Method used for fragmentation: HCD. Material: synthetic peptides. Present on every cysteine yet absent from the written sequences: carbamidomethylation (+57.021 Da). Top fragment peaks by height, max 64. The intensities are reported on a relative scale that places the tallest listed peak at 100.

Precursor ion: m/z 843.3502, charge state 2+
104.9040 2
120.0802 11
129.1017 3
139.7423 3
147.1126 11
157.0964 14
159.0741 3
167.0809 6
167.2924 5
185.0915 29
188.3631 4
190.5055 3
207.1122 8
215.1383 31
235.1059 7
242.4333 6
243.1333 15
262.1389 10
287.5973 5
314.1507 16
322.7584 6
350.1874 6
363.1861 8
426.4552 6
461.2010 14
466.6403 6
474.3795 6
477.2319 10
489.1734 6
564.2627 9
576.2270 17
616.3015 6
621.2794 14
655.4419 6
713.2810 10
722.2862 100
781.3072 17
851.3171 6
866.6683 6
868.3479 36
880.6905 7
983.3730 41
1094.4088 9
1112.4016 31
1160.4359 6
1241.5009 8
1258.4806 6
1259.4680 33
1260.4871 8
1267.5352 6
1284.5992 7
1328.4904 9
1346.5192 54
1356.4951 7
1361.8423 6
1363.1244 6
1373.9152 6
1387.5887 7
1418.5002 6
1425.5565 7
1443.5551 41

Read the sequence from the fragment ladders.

With a charge of 2+, the precursor at m/z 843.3502 amounts to 1684.686 Da as a neutral molecule.

Beginning at water plus a proton (19.018), read the y ions from the C-terminus:
y1 147.1126: +128.0948 = K
y2 262.1389: +115.0263 = D
y3 363.1861: +101.0472 = T
y4 477.2319: +114.0458 = N
y5 564.2627: +87.0308 = S
y6 621.2794: +57.0167 = G
y7 781.3072: +160.0278 = C(+57.02)
y8 868.3479: +87.0407 = S
y9 983.3730: +115.0251 = D
y10 1112.4016: +129.0286 = E
y11 1259.4680: +147.0664 = F
y12 1346.5192: +87.0512 = S
y13 1443.5551: +97.0359 = P
Delta (MH+ - last y): 242.14 = tentatively E + L/I, or K + N, order unknown

Combined: <242.14>PSFEDSCGSNTDK. These steps give only the mass of each gap.

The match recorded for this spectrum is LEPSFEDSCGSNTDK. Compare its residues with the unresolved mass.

Gap 242.14 -> LE (242.127)
The peptide's calculated mass is 1684.689 Da.

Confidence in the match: 99%
Explained peaks: 120.0802 (F immonium) | 129.1017 (y1-H2O) | 147.1126 (y1) | 157.0964 (int(PS-CO)) | 167.0809 (int(PS-H2O)) | 185.0915 (int(PS)) | 207.1122 (int(SF-CO)) | 215.1383 (a2) | 235.1059 (int(SF)) | 243.1333 (b2) | 262.1389 (y2) | 363.1861 (y3) | 461.2010 (int(EPSF)) | 477.2319 (y4) | 564.2627 (y5) | 576.2270 (int(PSFED)) | 621.2794 (y6) | 713.2810 (y13-H2O 2+) | 722.2862 (y13 2+) | 781.3072 (y7) | 851.3171 (y8-NH3) | 868.3479 (y8) | 983.3730 (y9) | 1094.4088 (y10-H2O) | 1112.4016 (y10) | 1259.4680 (y11) | 1328.4904 (y12-H2O) | 1346.5192 (y12) | 1425.5565 (y13-H2O) | 1443.5551 (y13)